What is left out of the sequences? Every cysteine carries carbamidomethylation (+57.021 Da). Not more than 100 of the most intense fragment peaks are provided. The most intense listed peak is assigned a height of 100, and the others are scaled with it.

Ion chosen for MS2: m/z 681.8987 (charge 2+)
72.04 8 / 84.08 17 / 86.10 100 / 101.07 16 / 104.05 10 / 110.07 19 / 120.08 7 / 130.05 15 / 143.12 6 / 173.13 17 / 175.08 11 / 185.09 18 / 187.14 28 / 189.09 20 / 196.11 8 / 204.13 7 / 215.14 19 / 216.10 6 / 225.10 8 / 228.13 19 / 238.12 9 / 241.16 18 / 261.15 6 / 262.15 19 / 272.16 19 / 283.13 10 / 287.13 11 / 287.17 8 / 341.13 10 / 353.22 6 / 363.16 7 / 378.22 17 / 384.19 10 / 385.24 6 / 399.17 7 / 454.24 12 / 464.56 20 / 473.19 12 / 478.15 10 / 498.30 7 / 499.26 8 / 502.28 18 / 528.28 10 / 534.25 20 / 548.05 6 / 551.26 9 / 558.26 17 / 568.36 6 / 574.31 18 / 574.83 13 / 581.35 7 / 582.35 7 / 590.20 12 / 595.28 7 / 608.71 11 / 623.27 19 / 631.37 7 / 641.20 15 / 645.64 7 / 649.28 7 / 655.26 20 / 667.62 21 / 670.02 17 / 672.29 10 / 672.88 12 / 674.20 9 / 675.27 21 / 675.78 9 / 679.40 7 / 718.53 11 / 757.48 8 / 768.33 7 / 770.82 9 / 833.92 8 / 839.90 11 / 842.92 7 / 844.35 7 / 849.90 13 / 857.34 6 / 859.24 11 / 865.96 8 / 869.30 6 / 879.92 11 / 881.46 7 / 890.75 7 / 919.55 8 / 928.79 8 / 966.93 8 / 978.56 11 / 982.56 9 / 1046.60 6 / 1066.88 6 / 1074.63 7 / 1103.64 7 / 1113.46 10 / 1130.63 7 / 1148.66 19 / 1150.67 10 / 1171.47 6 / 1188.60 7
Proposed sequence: unknown

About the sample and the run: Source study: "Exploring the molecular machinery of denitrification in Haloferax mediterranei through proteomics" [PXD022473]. Derived from Haloferax mediterranei ATCC 33500. Proteins were subjected to digestion with trypsin. Frag. method: CID.